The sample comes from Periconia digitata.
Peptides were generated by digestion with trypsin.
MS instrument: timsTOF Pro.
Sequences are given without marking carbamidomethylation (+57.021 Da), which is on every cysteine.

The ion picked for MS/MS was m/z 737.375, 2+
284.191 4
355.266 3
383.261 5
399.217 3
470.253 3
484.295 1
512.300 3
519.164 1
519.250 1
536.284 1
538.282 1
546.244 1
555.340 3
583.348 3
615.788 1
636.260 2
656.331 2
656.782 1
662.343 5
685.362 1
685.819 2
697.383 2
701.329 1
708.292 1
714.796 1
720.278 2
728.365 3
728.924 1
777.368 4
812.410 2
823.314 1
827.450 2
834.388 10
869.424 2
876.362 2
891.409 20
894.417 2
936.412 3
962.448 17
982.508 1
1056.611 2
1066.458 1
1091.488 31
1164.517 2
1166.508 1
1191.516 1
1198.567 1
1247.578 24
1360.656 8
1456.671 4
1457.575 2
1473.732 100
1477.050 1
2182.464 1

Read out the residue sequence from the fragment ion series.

The precursor m/z of 737.375 at charge 2+ translates to a neutral mass of 1472.735 Da.

Start at 19.018 (water plus a proton) and follow the y series from the C-terminus:
y ion 662.343: +643.325 = an unassigned stretch
y ion 777.368: +115.025 = D
y ion 834.388: +57.020 = G
y ion 891.409: +57.021 = G
y ion 962.448: +71.039 = A
y ion 1091.488: +129.040 = E
y ion 1247.578: +156.090 = perhaps R, or G + V (order unknown)
y ion 1360.656: +113.078 = L/I
Gap from the last y ion to MH+: 113.09 = L/I

The b series goes from the N-terminus, and its starting value is a proton (1.007):
b ion 284.191: +283.184 = an unassigned stretch
b ion 383.261: +99.070 = V
b ion 512.300: +129.039 = E
b ion 583.348: +71.048 = A
b ion 697.383: +114.035 = perhaps N, or G + G
b ion 812.410: +115.027 = D
b ion 869.424: +57.014 = G
b ion 982.508: +113.084 = L/I
Last b ion to MH+ minus water: 473.22 = an unassigned stretch

b 284.191 plus y 1247.578 differs from the neutral mass plus two protons by 57.02 = G

That gives LLGVEAGGDGL[473.22 Da]; these steps do not settle the rest. Read L as L or I.

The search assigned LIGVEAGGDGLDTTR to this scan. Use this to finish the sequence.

473.22 Da is DTTR, whose residues add up to 473.223.
The whole peptide comes to 1472.747 Da, against 1472.735 measured.

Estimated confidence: 99%
Peak assignments: 1091.488 y11+, 1247.578 y13+, 891.409 y9+, 962.448 y10+, 834.388 y8+, 1360.656 y14+, 662.343 y6+, 383.261 b4+, 777.368 y7+, 284.191 b3+, 512.300 b5+, 728.365 precursor-H2O++, 355.266 a4+, 583.348 b6+, 697.383 b8+, 869.424 b10+, 812.410 b9+, 982.508 b11+, 615.788 y13-NH3++, 546.244 y11++